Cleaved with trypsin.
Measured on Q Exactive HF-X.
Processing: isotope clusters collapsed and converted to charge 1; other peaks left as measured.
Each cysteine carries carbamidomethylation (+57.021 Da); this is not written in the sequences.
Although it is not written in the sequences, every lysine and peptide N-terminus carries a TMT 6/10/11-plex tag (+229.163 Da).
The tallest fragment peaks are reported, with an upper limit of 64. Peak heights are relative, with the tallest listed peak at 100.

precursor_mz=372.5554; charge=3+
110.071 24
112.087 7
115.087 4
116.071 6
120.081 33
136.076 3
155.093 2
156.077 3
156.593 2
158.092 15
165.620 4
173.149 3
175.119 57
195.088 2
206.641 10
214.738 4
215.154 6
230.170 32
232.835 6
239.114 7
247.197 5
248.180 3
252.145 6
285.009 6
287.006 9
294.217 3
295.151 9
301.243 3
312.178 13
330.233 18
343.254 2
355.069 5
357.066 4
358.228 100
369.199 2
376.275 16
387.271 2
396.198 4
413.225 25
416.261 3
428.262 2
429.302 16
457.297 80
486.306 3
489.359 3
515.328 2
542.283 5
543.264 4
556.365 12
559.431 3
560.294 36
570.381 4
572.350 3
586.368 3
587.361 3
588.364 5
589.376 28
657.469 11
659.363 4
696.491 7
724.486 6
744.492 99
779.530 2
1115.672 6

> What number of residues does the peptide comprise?
A total of 7 residues.

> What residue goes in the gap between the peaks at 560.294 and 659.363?
The gap equals 99.069 and corresponds to valine (V), which has a residue mass of 99.068.

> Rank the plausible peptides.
{"QVVFTHR": "99%"}

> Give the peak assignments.
358.228 (b1), 457.297 (b2), 175.119 (y1), 560.294 (y4), 120.081 (imm F), 230.170 (tag ion), 413.225 (y3), 110.071 (imm H), 330.233 (a1), 429.302 (a2), 158.092 (y1-NH3), 312.178 (y2), 556.365 (b3), 295.151 (y2-NH3), 112.087 (imm R-NH3), 239.114 (TH internal), 542.283 (y4-H2O), 396.198 (y3-NH3), 659.363 (y5), 543.264 (y4-NH3), 156.593 (y2++)

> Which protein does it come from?
Tenascin-X (TNXB, P22105), residues 70 to 76.